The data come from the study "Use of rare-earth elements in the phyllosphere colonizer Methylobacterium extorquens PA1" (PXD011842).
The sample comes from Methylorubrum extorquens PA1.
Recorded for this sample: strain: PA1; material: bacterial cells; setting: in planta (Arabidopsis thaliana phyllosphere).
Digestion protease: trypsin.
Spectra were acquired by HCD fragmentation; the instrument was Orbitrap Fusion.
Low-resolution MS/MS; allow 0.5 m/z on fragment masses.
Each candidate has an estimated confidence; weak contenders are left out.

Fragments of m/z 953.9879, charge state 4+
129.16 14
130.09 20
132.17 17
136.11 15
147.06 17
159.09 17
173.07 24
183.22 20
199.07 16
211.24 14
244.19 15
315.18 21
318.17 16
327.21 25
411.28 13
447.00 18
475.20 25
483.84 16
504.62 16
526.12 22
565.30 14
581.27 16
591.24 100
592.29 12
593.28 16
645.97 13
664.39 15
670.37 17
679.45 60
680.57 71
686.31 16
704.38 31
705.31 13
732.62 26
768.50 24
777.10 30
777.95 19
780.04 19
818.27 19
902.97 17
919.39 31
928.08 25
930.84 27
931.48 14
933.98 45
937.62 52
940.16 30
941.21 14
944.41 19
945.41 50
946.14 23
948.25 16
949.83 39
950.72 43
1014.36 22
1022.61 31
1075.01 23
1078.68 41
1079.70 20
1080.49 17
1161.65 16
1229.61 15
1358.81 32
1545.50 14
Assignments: 147.06 y1 +K | 591.24 y5 | 704.38 y6 +I | 919.39 y8 +SQ | 679.45 y12^2 | 1075.01 y19^2 | 173.07 b2 +TA | 244.19 b3 +A | 670.37 b7 | 1078.68 b11 | 777.10 b15^2 | 129.16 y1-H2O | 130.09 y1-NH3 | 686.31 y6-H2O | 581.27 b6-H2O | 1161.65 b12-H2O | 949.83 p-H2O^4 | 136.11 imm(Y) | 159.09 imm(W) | 592.29 y5 isotope | 705.31 y6 isotope | 1079.70 b11 isotope
Candidate peptides: {"TAALELATHGITVNC(+57.02)ISPGYVWTPLVESQIPDTMK": "90%"}
Formula: C170H270N42O53S2
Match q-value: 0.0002
Measured neutral mass: 3811.922 Da
Order not fixed by the main ion series: T1-A2, L4-A7, T8-I11, T12-C15, S17-T23, P24-E27, S28-Q29, P31-M34